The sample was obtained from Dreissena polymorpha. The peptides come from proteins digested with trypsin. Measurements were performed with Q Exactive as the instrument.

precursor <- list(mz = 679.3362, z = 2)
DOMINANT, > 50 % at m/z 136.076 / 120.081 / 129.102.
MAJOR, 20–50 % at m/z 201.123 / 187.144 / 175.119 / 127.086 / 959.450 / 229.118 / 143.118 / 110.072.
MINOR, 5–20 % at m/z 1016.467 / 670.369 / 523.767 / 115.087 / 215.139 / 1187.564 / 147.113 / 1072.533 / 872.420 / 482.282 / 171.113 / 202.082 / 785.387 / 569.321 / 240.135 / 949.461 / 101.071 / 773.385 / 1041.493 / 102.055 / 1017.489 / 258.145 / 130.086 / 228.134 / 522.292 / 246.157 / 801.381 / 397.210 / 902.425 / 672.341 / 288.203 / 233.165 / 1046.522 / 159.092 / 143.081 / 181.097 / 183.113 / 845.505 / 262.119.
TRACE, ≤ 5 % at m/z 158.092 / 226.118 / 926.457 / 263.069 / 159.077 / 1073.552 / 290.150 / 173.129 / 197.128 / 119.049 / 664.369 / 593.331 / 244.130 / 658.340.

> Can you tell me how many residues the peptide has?
Peptide length = 11 residues.

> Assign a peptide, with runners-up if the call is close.
DLINETFQSYK
Chance of being right: 99%

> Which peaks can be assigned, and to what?
147.113 y(1); 397.210 y(3); 672.341 y(5); 773.385 y(6); 902.425 y(7); 1016.467 y(8); 229.118 b(2); 129.102 y(1)-H2O; 130.086 y(1)-NH3; 201.123 a(2); 101.071 Imm-Q; 102.055 Imm-E; 120.081 Imm-F; 136.076 Imm-Y